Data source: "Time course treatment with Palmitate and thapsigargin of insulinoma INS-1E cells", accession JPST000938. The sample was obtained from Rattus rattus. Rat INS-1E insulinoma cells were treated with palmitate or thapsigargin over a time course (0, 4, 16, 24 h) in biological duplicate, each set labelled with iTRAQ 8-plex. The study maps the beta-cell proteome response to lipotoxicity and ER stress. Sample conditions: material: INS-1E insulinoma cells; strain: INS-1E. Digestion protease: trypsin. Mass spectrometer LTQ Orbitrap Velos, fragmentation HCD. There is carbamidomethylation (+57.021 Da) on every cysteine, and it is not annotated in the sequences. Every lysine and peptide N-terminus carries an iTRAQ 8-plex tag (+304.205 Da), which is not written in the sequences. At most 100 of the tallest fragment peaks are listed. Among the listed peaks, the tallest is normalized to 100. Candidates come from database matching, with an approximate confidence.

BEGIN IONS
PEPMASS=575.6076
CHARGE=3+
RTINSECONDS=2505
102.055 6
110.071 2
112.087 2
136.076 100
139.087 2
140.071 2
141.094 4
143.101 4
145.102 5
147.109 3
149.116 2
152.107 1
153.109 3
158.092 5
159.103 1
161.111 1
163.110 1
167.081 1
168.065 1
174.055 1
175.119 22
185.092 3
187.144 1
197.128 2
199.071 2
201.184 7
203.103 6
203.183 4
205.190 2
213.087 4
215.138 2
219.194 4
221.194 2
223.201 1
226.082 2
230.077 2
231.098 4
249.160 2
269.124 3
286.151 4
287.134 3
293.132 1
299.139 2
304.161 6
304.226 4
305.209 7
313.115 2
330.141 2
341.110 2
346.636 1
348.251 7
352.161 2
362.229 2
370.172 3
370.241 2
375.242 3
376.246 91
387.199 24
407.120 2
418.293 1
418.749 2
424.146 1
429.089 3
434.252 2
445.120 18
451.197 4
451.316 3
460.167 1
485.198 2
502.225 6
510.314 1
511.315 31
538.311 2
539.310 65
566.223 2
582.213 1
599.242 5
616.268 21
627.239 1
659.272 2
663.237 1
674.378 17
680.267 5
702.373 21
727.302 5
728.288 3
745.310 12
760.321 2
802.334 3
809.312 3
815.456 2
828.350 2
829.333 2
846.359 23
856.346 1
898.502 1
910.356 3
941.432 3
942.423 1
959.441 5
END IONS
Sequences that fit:
#1 AYYLTENDM[+15.9949]ER (99%)
Formula: C67[13C]7H113N18[15N]O26S; Calculated mass: 1723.8030 Da; Bond coverage: 10 of 10; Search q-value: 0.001; Order taken from the database: none
Fragment matches: imm Y at 136.076; b1 at 376.246; b2 at 539.310; a2 at 511.315; y3-CH4SO at 387.199; y7-CH4SO at 846.359; y1 at 175.119; y5-CH4SO at 616.268; b3 at 702.373; a3 at 674.378; y6-CH4SO at 745.310; a1 at 348.251; whole tag at 305.209; y2 at 304.161; int. TE-CO at 203.103; y4-CH4SO at 502.225; imm E at 102.055; y8-CH4SO at 959.441; y5 at 680.267; y1-NH3 at 158.092; y2-H2O at 286.151; y3 at 451.197; int. TE-H2O at 213.087; int. TE at 231.098; y6 at 809.312; y2-NH3 at 287.134; y7 at 910.356; imm R-NH3 at 112.087; b4 at 815.456; y4 at 566.223; int. LT-H2O at 197.128; int. LT at 215.138; int. ND at 230.077; int. LT-CO at 187.144; y5-NH3 at 663.237; int. TEND at 460.167; b5-H2O at 898.502